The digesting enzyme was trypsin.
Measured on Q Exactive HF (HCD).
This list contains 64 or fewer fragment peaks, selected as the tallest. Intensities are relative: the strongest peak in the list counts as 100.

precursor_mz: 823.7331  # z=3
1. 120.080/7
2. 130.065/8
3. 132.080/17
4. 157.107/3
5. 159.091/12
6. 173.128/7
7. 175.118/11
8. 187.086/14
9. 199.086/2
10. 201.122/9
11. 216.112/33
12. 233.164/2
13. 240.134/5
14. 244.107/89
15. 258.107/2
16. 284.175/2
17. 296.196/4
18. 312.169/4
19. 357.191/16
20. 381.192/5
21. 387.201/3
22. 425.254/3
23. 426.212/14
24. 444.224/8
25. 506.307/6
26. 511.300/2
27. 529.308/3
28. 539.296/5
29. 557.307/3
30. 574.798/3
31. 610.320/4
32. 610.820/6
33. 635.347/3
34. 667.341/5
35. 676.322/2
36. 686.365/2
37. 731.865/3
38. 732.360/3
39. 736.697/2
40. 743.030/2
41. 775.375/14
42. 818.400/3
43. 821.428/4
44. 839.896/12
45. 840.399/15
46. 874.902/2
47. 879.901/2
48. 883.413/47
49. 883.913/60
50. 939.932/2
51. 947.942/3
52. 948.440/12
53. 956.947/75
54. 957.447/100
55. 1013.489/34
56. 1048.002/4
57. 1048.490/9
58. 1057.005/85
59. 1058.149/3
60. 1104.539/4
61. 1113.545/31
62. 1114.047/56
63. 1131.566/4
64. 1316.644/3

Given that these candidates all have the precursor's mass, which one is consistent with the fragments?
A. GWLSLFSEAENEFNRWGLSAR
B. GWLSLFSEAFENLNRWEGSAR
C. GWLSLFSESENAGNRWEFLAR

C, which is GWLSLFSESENAGNRWEFLAR. Matching the b and y ions to the spectrum gives 12 for A, 12 for B and 19 for C.

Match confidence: 0.99
Ions assigned:
- 175.118: y1
- 506.307: y4
- 635.347: y5
- 821.428: y6
- 574.798: y9^2
- 610.320: y10^2
- 667.341: y11^2
- 731.865: y12^2
- 775.375: y13^2
- 839.896: y14^2
- 883.413: y15^2
- 956.947: y16^2
- 1013.489: y17^2
- 1057.005: y18^2
- 1113.545: y19^2
- 244.107: b2
- 357.191: b3
- 444.224: b4
- 557.307: b5
- 157.107: y1-H2O
- 1131.566: y9-NH3
- 1316.644: y11-NH3
- 874.902: y15-NH3^2
- 947.942: y16-H2O^2
- 948.440: y16-NH3^2
- 1048.002: y18-H2O^2
- 1048.490: y18-NH3^2
- 1104.539: y19-H2O^2
- 426.212: b4-H2O
- 539.296: b5-H2O
- 686.365: b6-H2O
- 216.112: a2
- 529.308: a5
- 173.128: int(LS-CO)
- 201.122: int(LS)
- 387.201: int(WLS)
- 120.080: Imm-F
- 159.091: Imm-W
- 610.820: y10^2 13C
- 732.360: y12^2 13C
- 840.399: y14^2 13C
- 883.913: y15^2 13C
- 957.447: y16^2 13C
- 1114.047: y19^2 13C